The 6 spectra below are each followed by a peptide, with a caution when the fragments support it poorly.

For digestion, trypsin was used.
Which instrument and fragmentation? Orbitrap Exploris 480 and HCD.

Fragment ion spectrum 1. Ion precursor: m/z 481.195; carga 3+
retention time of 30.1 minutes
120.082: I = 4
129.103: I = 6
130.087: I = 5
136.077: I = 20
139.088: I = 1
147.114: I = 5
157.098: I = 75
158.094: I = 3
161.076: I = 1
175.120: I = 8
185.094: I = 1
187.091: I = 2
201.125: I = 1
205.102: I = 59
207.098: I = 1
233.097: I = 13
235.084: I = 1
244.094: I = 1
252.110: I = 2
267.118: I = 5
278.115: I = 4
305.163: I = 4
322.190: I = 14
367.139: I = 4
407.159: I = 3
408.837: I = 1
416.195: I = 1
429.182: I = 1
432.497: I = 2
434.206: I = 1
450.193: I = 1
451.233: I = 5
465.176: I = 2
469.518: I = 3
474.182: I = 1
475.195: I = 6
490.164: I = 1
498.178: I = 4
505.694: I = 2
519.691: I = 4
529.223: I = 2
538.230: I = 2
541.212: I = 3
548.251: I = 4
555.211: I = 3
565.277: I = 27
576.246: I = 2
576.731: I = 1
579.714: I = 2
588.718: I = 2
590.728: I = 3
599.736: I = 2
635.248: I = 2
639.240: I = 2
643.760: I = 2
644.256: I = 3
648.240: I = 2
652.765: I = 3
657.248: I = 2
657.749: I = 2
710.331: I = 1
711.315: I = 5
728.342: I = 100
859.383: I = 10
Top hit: HNDMPIYEAADK with a calcium ion in place of two protons (+37.947 Da); the site is not settled
Match confidence: 0.75
Other candidates: none close
Measured neutral mass: 1440.563 Da
Annotated peaks:
- 147.114: y(1)
- 538.230: y(9)++
- 652.765: y(11)++
- 252.110: b(2)
- 367.139: b(3)
- 498.178: b(4)
- 519.691: b(8)++
- 555.211: b(9)++
- 590.728: b(10)++
- 648.240: b(11)++
- 129.103: y(1)-H2O
- 130.087: y(1)-NH3
- 529.223: y(9)-H2O++
- 643.760: y(11)-H2O++
- 644.256: y(11)-NH3++
- 235.084: b(2)-NH3
- 639.240: b(11)-H2O++
- 475.195: prec-H2O+++
- 136.077: imm Y

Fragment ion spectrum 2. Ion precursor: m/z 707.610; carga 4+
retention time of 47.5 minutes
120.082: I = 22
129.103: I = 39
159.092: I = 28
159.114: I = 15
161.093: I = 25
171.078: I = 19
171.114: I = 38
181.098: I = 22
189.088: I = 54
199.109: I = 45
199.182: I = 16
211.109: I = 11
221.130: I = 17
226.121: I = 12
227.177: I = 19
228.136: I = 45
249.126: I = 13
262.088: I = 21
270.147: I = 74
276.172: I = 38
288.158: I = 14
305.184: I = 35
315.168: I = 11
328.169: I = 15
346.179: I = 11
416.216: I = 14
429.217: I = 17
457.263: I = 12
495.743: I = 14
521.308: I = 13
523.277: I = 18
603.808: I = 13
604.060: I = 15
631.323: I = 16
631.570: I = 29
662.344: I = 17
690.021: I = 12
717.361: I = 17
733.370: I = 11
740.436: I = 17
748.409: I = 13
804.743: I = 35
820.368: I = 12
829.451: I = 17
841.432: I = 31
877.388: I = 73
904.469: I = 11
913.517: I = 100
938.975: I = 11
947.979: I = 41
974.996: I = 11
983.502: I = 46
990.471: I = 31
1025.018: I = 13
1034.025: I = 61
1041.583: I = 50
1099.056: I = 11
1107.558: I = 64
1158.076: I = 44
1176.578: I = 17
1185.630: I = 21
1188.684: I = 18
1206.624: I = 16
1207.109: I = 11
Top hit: TSVQPTFTASQYRALSVLGCGHTSSTK
Match confidence: 0.99
Other candidates: none close
Calculated mass: 2826.3970 Da
Measured neutral mass: 2826.411 Da
Annotated peaks:
- 523.277: y(5)
- 717.361: y(7)
- 820.368: y(8)
- 877.388: y(9)
- 990.471: y(10)
- 495.743: y(10)++
- 1176.578: y(12)
- 904.469: y(17)++
- 947.979: y(18)++
- 983.502: y(19)++
- 1034.025: y(20)++
- 1107.558: y(21)++
- 1158.076: y(22)++
- 1206.624: y(23)++
- 804.743: y(23)+++
- 189.088: b(2)
- 288.158: b(3)
- 416.216: b(4)
- 129.103: y(1)-H2O
- 159.092: y(3)-H2O++
- 938.975: y(18)-H2O++
- 974.996: y(19)-NH3++
- 1025.018: y(20)-H2O++
- 1099.056: y(21)-NH3++
- 171.078: b(2)-H2O
- 270.147: b(3)-H2O
- 161.093: a(2)
- 171.114: int(LG)
- 181.098: int(PT-H2O)
- 199.109: int(PT)
- 221.130: int(TF-CO)
- 226.121: int(QP)
- 228.136: int(VQ)
- 249.126: int(TF)
- 315.168: int(SVQ)
- 328.169: int(PTF-H2O)
- 346.179: int(PTF)
- 120.082: imm F

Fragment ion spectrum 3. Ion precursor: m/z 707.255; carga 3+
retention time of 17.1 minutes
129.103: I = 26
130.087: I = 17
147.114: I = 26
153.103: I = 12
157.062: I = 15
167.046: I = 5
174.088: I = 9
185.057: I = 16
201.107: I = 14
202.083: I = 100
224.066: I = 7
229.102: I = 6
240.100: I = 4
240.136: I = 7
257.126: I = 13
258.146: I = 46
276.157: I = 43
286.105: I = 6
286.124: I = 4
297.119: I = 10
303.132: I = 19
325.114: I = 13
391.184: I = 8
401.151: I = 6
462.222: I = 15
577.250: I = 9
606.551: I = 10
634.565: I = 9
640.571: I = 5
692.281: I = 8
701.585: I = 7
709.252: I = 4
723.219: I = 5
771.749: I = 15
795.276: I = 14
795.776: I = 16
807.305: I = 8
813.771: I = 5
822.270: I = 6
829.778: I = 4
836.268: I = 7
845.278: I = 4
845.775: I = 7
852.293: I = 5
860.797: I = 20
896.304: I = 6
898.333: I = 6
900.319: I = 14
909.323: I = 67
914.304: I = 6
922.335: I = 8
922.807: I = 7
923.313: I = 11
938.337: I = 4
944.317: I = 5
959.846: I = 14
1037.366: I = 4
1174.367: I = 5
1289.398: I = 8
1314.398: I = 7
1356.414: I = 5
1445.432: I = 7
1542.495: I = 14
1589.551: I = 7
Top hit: SNTPMGDKDDDDDDDADEK with a sodium ion in place of a proton (+21.982 Da); the site is not settled
Match confidence: 0.90
Other candidates: none close
Measured neutral mass: 2118.743 Da
Annotated peaks:
- 147.114: y(1)
- 276.157: y(2)
- 391.184: y(3)
- 462.222: y(4)
- 577.250: y(5)
- 692.281: y(6)
- 807.305: y(7)
- 922.335: y(8)
- 1174.367: y(10)
- 1289.398: y(11)
- 709.252: y(12)++
- 1589.551: y(14)
- 795.276: y(14)++
- 860.797: y(15)++
- 909.323: y(16)++
- 606.551: y(16)+++
- 959.846: y(17)++
- 202.083: b(2)
- 303.132: b(3)
- 829.778: b(15)++
- 922.807: b(17)++
- 129.103: y(1)-H2O
- 130.087: y(1)-NH3
- 258.146: y(2)-H2O
- 900.319: y(16)-H2O++
- 185.057: b(2)-NH3
- 286.105: b(3)-NH3
- 914.304: b(17)-NH3++
- 174.088: a(2)
- 701.585: prec-NH3+++
- 201.107: int(PM-CO)
- 229.102: int(PM)
- 286.124: int(PMG)
- 401.151: int(PMGD)
- 795.776: y(14)++ iso1
- 923.313: b(17)++ iso1

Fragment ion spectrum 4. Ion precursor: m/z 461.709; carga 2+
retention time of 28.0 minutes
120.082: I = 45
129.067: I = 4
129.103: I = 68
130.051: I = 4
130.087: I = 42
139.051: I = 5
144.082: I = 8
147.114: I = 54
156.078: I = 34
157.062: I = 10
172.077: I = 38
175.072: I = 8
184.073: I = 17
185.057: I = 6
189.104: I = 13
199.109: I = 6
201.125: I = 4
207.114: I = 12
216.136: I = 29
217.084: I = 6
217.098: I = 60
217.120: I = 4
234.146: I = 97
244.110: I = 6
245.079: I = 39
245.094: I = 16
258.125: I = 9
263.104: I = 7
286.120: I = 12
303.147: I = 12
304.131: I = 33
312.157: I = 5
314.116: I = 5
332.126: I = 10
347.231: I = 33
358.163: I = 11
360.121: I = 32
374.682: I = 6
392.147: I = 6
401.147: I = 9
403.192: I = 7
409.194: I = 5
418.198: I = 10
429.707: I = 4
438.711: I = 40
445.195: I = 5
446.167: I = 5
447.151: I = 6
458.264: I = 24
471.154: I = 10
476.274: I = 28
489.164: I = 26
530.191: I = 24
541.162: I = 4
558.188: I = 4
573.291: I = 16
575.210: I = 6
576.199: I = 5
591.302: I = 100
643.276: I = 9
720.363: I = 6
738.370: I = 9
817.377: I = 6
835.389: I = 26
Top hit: N(-17.03)SFDELSK
Match confidence: 0.75
Other candidates: none close
Measured neutral mass: 921.403 Da
Annotated peaks:
- 147.114: y(1)
- 234.146: y(2)
- 347.231: y(3)
- 476.274: y(4)
- 591.302: y(5)
- 738.370: y(6)
- 185.057: b(2)
- 332.126: b(3)
- 447.151: b(4)
- 576.199: b(5)
- 129.103: y(1)-H2O
- 130.087: y(1)-NH3
- 216.136: y(2)-H2O
- 217.120: y(2)-NH3
- 458.264: y(4)-H2O
- 573.291: y(5)-H2O
- 720.363: y(6)-H2O
- 314.116: b(3)-H2O
- 558.188: b(5)-H2O
- 157.062: a(2)
- 304.131: a(3)
- 201.125: int(LS)
- 217.084: int(DE-CO)
- 245.079: int(DE)
- 263.104: int(FD)
- 358.163: int(DEL)
- 392.147: int(FDE)
- 445.195: int(DELS)
- 120.082: imm F

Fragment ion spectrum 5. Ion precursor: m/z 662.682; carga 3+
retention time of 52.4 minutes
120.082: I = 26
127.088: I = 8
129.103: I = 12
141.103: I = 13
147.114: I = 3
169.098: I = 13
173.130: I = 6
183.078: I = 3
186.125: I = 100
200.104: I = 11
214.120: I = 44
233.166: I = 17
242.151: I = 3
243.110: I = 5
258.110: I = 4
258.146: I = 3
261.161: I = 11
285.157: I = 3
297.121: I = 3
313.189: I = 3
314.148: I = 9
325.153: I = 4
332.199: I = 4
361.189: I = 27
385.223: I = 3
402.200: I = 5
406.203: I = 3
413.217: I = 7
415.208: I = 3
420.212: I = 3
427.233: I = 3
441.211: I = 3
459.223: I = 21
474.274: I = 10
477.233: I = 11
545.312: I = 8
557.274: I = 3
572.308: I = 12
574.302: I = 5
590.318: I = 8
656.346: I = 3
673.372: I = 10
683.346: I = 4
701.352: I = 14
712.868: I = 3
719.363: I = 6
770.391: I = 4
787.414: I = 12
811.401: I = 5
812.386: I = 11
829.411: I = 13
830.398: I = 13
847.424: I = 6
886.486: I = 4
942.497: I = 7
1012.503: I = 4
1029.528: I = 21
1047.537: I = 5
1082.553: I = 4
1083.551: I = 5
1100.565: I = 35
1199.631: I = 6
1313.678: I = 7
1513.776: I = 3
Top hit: no reliable match
Measured neutral mass: 1985.024 Da

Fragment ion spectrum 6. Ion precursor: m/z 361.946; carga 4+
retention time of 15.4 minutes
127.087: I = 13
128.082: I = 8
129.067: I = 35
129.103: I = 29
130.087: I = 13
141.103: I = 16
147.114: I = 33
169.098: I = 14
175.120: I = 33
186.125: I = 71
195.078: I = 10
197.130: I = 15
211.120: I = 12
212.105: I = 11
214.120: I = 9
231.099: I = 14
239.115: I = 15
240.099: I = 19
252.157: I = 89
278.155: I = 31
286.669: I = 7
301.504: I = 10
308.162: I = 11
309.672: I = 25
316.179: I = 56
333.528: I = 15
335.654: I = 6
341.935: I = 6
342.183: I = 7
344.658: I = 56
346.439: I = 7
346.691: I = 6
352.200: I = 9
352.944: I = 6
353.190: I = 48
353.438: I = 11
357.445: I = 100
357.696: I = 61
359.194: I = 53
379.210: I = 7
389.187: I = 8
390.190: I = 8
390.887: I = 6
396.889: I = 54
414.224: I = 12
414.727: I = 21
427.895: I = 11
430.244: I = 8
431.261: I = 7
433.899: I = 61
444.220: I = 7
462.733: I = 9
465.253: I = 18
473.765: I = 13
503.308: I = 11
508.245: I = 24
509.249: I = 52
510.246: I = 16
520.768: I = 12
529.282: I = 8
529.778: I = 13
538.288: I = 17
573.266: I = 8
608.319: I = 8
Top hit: QQLETARN(+0.98)ATRR
Match confidence: 0.98
Other candidates: none close
Calculated mass: 1443.7542 Da
Measured neutral mass: 1443.755 Da
Annotated peaks:
- 175.120: y(1)
- 503.308: y(4)
- 252.157: y(4)++
- 309.672: y(5)++
- 473.765: y(8)++
- 316.179: y(8)+++
- 538.288: y(9)++
- 359.194: y(9)+++
- 396.889: y(10)+++
- 414.224: b(7)++
- 379.210: y(6)-NH3++
- 414.727: y(7)-NH3++
- 465.253: y(8)-NH3++
- 529.282: y(9)-H2O++
- 529.778: y(9)-NH3++
- 239.115: b(2)-H2O
- 240.099: b(2)-NH3
- 352.200: b(3)-H2O
- 462.733: b(8)-H2O++
- 357.445: prec-H2O++++
- 357.696: prec-NH3++++
- 231.099: int(ET)
- 444.220: int(TARN(+0.98))